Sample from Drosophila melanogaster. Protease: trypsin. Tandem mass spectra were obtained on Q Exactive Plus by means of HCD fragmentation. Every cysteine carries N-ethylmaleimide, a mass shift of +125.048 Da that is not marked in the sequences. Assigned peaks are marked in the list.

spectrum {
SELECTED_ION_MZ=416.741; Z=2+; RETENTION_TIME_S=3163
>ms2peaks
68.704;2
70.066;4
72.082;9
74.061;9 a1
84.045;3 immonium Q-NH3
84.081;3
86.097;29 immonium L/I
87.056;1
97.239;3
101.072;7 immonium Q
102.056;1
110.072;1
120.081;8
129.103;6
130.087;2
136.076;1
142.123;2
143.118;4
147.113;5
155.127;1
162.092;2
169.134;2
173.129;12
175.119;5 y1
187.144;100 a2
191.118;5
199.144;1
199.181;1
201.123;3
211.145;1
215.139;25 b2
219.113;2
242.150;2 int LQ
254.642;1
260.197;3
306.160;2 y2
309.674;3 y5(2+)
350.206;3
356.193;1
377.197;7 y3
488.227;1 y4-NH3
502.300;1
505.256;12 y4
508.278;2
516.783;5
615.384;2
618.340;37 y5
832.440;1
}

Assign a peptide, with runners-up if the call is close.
{"TILQAMR": "confident"}

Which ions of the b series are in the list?
b2.

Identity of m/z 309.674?
m/z 309.674, ion y5(2+), the last 5 residues (LQAMR), charge 2+.